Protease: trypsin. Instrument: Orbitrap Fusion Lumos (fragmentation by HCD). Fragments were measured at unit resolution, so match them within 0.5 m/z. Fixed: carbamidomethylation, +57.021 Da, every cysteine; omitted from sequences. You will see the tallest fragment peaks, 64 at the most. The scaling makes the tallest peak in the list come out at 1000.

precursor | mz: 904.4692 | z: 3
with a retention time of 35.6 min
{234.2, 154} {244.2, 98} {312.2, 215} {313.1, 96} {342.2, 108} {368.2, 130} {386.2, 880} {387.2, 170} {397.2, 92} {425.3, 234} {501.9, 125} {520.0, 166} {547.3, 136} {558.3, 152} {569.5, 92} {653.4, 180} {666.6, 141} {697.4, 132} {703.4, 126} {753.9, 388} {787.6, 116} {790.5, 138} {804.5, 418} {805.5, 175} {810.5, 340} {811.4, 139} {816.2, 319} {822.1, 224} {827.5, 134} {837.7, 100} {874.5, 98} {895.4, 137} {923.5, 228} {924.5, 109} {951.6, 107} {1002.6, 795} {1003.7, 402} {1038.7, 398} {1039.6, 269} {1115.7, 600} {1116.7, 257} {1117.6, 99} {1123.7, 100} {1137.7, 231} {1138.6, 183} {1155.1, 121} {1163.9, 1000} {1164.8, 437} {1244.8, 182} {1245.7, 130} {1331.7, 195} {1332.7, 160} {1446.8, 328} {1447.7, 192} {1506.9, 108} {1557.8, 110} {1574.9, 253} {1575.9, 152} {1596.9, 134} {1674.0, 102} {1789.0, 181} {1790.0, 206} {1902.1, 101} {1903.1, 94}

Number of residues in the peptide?
Number of residues: 24.

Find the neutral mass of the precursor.
2710.386 Da, which is the difference m/z − 1.00728 multiplied by 3.

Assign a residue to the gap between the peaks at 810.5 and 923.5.
The interval measures 113.0 and matches leucine or isoleucine (L/I), residue mass 113.1.

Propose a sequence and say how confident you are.
TFHPDVIIDVQDSEIVVTRPSESK
Confidence: 99%
Next best: none in contention

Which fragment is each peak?
1163.9: y(21)^2, 386.2: b(3), 1002.6: y(9), 1115.7: y(10), 804.5: y(7), 1003.7: y(9) M+1, 1038.7: b(9), 810.5: b(7), 1446.8: y(13), 1039.6: b(9) M+1, 1116.7: y(10) M+1, 1574.9: y(14), 1137.7: b(10), 923.5: b(8), 822.1: y(22)^3, 1790.0: y(16) M+1, 1331.7: y(12), 1447.7: y(13) M+1, 1138.6: b(10) M+1, 1244.8: y(11), 1789.0: y(16), 805.5: y(7) M+1, 387.2: b(3) M+1, 1332.7: y(12) M+1, 234.2: y(2), 558.3: y(10)^2, 1575.9: y(14) M+1, 666.6: y(12)^2, 811.4: b(7) M+1, 895.4: y(16)^2, 547.3: y(5), 1596.9: b(14), 697.4: b(6), 368.2: b(3)-H2O, 1245.7: y(11) M+1, 703.4: y(6), 501.9: y(9)^2, 924.5: b(8) M+1, 951.6: y(17)^2, 1674.0: y(15), 1902.1: y(17), 837.7: y(15)^2, 1903.1: y(17) M+1, 569.5: b(10)^2